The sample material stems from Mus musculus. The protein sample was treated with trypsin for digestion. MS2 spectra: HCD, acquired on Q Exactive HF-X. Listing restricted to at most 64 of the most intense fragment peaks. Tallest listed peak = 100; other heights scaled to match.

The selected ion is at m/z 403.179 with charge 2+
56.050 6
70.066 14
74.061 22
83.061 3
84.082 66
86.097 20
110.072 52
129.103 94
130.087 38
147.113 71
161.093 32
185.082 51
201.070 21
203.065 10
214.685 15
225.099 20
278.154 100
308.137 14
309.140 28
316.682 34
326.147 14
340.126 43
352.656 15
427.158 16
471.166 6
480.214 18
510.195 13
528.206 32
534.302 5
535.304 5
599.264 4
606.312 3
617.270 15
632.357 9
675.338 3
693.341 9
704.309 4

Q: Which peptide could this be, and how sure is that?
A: TSHSDMK
Confidence: confident, 99%

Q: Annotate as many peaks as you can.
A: y2 = 278.15; y1-H2O = 129.10; y1 = 147.11; imm. K-NH3 = 84.08; imm. H = 110.07; HSD internal = 340.13; y1-NH3 = 130.09; a2 = 161.09; b5 = 528.21; y5++ = 309.14; a1 = 74.06; SH internal = 225.10; y4 = 480.21; SHSD internal = 427.16; y5 = 617.27; y6++ = 352.66; b3 = 326.15; b3-H2O = 308.14; b5-H2O = 510.20; SD internal = 203.07; HSDM internal = 471.17; y5-H2O = 599.26; y6 = 704.31

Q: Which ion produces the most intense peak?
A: m/z 278.154 is labelled y2, which refers to the last 2 residues (MK), charge 1+.

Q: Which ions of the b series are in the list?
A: b3 and b5.